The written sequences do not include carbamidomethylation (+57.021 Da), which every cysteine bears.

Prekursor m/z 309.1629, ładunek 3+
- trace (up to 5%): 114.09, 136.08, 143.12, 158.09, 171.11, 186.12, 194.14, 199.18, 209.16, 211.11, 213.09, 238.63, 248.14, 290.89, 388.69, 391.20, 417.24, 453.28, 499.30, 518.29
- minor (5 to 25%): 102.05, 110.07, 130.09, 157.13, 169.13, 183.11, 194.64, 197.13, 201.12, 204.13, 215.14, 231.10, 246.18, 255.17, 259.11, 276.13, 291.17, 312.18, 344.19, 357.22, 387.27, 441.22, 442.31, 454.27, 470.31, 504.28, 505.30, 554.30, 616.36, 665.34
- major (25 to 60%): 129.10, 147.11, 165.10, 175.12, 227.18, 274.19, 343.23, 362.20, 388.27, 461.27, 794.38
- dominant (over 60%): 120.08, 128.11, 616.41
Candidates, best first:
1) IEELEHR [fairly confident, 90%]
Modifications: none; Molecular formula: C39H64N12O14; Theoretical neutral mass: 924.4665 Da; Bonds covered: 4 of 6; Measured neutral mass: 924.467 Da; Order not fixed by the main ion series: I1-E3
Assignments: [(175.12, "y1"), (794.38, "y6-H2O"), (554.30, "y4"), (312.18, "y2"), (102.05, "E immonium"), (441.22, "y3"), (110.07, "H immonium"), (665.34, "y5-H2O"), (215.14, "a2"), (158.09, "y1-NH3")]

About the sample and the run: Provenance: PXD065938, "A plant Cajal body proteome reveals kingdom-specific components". Organism(s): Nicotiana benthamiana. The sample: material: leaf nuclear fractions and isolated Cajal bodies; extract: fluorescence-activated sorted nuclei and particles, crosslink reversed; method: label-free, Orbitrap Exploris 480, top20 HCD; pooled peak list. Protease used: trypsin. Charge deconvolution was applied to those fragments whose charge was readable.